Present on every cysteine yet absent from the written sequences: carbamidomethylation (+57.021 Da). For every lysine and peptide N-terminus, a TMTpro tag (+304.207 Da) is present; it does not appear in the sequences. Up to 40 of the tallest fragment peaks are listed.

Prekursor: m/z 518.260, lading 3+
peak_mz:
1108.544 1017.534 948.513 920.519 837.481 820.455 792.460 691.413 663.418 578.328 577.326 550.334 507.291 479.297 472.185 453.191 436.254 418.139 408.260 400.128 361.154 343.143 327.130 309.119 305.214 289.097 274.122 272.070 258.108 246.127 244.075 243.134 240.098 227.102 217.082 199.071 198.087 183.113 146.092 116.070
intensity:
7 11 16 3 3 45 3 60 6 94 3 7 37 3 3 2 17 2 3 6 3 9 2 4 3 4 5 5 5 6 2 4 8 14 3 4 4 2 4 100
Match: MAALEQCLSEP
Assignment confidence: secure, 99%
Runners-up: none
Mods: only the fixed ones
Share of listed intensity explained: 91%
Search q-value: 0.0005
From protein: Neurochondrin (Ncdn, O35095)
Species: Rattus norvegicus
Ions assigned: {"116.070": "y1", "578.328": "b3", "691.413": "b4", "820.455": "b5", "507.291": "b2", "436.254": "b1", "948.513": "b6", "227.102": "y2-H2O", "343.143": "int(CLS-H2O)", "240.098": "int(EQ-H2O)", "1108.544": "b7", "550.334": "a3", "246.127": "int(CL-CO)", "663.418": "a4", "400.128": "int(EQC-H2O)", "258.108": "int(EQ)", "274.122": "int(CL)", "199.071": "int(SE-H2O)", "289.097": "int(QC)", "243.134": "int(LE)", "217.082": "int(SE)", "792.460": "a5", "408.260": "a1", "479.297": "a2", "361.154": "int(CLS)", "920.519": "a6", "305.214": "whole tag", "418.139": "int(EQC)"}

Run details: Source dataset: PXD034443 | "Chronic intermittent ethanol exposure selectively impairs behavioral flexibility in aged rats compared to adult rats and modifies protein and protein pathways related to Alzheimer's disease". Sample organism: Rattus norvegicus. Sample conditions: material: hippocampus; time: young adult (8 weeks old at start); tmt mix: ethanol gavage and water gavage rats; fraction: 20. For digestion, trypsin was used. Mass spectrometer: Q Exactive HF.